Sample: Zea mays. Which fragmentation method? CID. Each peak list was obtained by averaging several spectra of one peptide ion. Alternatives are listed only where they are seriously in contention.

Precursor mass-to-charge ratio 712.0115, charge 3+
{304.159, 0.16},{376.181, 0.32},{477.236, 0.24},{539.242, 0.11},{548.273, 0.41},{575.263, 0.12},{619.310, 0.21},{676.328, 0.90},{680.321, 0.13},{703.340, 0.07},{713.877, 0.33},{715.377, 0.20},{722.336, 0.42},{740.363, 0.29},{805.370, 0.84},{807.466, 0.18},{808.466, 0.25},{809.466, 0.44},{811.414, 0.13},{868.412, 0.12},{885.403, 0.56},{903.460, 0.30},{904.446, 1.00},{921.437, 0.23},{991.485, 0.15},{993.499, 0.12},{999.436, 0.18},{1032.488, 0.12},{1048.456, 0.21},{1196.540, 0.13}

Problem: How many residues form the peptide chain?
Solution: The peptide is 22 residues long.

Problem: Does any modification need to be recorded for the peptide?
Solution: No modification to report.

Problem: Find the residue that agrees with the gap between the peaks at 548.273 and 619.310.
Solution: The gap equals 71.037 and corresponds to alanine (A), which has a residue mass of 71.037.

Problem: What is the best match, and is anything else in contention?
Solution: GFVFGTATSAYQVEGAATSGGR (prob. 99%)

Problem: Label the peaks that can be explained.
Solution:
* 904.446 = y10+
* 676.328 = y8+
* 805.370 = y9+
* 548.273 = y6+
* 376.181 = y4+
* 477.236 = y5+
* 921.437 = b10-H2O+
* 619.310 = y7+
* 304.159 = b3+
* 680.321 = b7+
* 868.412 = b9+
* 1032.488 = y11+

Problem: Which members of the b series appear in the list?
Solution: b3, b7 and b9.